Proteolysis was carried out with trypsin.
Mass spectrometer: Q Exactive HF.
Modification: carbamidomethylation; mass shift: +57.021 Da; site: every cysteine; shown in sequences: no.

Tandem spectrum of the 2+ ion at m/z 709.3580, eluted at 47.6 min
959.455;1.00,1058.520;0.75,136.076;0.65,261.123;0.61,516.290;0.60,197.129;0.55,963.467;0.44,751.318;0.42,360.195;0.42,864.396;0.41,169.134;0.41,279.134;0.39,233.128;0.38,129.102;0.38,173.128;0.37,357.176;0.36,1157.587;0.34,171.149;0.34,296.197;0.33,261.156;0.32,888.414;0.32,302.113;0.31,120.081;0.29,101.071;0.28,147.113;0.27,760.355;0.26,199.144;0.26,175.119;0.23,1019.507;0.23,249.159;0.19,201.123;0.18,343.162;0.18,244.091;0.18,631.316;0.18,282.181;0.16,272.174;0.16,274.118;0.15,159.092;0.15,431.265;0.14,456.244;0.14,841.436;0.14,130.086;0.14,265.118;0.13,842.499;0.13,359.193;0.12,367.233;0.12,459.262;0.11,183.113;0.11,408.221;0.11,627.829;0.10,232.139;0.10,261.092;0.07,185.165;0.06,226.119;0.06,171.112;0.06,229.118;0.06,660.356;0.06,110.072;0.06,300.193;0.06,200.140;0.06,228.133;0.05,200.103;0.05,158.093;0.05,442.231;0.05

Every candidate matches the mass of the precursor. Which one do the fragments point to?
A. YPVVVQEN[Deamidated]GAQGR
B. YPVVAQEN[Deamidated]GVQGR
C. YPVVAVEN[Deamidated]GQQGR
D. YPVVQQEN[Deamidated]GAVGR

Result: B, YPVVAQEN[Deamidated]GVQGR. How many b and y ions does each candidate match? 9 for A, 13 for B, 10 for C and 9 for D.

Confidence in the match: probable, 95%
Explained peaks:
b9: 959.46
b10: 1058.52
imm Y: 136.08
b2: 261.12
y5: 516.29
b3: 360.20
a2: 233.13
y11: 1157.59
int. PVV: 296.20
y8: 888.41
imm Q: 101.07
y7: 760.36
y1: 175.12
y6: 631.32
a4: 431.27
int. PVVA: 367.23
b4: 459.26
y12^2: 627.83
y2: 232.14
y1-NH3: 158.09